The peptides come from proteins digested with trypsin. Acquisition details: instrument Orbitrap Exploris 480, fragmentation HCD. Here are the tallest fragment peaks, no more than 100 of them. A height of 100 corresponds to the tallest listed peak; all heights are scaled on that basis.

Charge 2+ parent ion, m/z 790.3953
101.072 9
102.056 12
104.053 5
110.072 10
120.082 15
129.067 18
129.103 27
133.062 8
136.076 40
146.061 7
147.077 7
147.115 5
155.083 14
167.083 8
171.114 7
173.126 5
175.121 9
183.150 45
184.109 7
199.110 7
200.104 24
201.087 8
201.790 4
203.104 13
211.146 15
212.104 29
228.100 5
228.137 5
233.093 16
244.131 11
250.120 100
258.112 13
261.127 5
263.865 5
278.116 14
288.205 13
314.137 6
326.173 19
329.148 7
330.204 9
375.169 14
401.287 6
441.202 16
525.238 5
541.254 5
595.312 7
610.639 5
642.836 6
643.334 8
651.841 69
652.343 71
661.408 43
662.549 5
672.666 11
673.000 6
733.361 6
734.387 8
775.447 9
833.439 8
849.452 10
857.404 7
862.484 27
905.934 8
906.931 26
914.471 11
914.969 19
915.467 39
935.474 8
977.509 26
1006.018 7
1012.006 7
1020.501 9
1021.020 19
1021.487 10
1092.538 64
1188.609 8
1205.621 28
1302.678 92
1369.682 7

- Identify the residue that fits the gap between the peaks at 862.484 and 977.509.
  Gap of 115.025 observed, consistent with residue mass 115.027 for aspartate (D).

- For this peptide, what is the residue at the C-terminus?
  Arginine (R)

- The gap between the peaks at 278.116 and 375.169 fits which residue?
  Subtraction gives 97.053, which matches the residue mass of proline (P) (97.053).

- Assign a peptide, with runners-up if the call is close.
  1) NYPLDDSNPYIIR (near certain)

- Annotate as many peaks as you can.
  175.121 y1 +R, 288.205 y2 +I, 401.287 y3 +I, 661.408 y5 +PY, 775.447 y6 +N, 862.484 y7 +S, 977.509 y8 +D, 1092.538 y9 +D, 1205.621 y10 +L, 1302.678 y11 +P, 651.841 y11++, 278.116 b2 +NY, 375.169 b3 +P, 1188.609 y10-NH3, 642.836 y11-H2O++, 643.334 y11-NH3++, 250.120 a2, 183.150 PL-CO internal, 184.109 NP-CO internal, 211.146 PL internal, 212.104 NP internal, 261.127 YP internal, 326.173 PLD internal, 441.202 PLDD internal, 136.076 imm Y, 652.343 y11++ isotope

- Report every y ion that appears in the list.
  y1, y2, y3, y5, y6, y7, y8, y9, y10 and y11.

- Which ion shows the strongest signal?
  What appears at m/z 250.120 is a2, namely the first 2 residues (NY), charge 1+, minus CO.

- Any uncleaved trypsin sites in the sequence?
  It has none.

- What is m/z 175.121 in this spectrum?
  The peak at m/z 175.121 is assigned to y1, which represents the last residue (R), charge 1+.